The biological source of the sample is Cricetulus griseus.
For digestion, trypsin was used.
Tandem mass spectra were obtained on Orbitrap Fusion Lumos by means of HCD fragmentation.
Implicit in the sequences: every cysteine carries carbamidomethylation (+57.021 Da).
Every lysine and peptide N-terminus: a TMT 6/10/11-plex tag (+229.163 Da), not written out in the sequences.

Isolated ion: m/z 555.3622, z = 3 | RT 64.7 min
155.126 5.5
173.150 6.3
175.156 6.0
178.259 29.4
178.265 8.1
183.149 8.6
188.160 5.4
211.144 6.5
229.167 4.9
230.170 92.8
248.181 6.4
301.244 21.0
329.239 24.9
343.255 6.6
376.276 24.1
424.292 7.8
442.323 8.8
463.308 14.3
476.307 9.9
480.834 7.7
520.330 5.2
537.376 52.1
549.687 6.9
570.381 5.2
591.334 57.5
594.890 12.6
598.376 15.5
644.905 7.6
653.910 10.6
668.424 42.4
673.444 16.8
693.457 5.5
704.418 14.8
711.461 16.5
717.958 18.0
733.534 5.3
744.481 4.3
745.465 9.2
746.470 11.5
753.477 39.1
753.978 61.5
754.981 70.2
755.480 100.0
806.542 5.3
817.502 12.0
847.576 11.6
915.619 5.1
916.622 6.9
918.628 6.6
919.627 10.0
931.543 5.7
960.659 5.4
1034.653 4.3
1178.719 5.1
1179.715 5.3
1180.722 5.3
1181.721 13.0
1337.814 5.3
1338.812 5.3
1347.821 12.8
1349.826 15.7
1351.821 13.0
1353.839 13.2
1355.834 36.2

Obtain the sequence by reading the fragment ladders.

The precursor m/z of 555.3622 at charge 3+ translates to a neutral mass of 1663.065 Da.

y ladder as read from the C-terminus, with water plus a proton (19.018) as the base:
y1 376.276: +357.258 = K(+229.16)
y2 733.534: +357.258 = K(+229.16)
y3 847.576: +114.042 = N
y4 960.659: +113.083 = L/I
Final y -> MH+: 703.41 = residues left unassigned

b ladder from the N-terminus, baseline proton = 1.007:
b1 329.239: +328.232 = V with the terminal +229.16
b2 476.307: +147.068 = F
b3 591.334: +115.027 = D
b4 704.418: +113.084 = L/I
b5 817.502: +113.084 = L/I
b6 931.543: +114.041 = N
Last b -> MH+ - H2O (whole peptide): 714.52 = possibly K(+229.16) + K(+229.16)

The peptide comes out as VFDLLNKK, calculated mass 1663.064 Da. The ladders do not distinguish L from I.

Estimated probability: 99%
Assignments: 230.170 (intact tag), 301.244 (a(1)), 329.239 (b(1)), 376.276 (y(1)), 424.292 (y(3)^2), 476.307 (b(2)), 480.834 (y(4)^2), 537.376 (y(5)^2), 549.687 (parent-17^3), 591.334 (b(3)), 594.890 (y(6)^2), 644.905 (b(7)^2), 668.424 (y(7)^2), 704.418 (b(4)), 733.534 (y(2)), 817.502 (b(5)), 847.576 (y(3)), 931.543 (b(6)), 960.659 (y(4))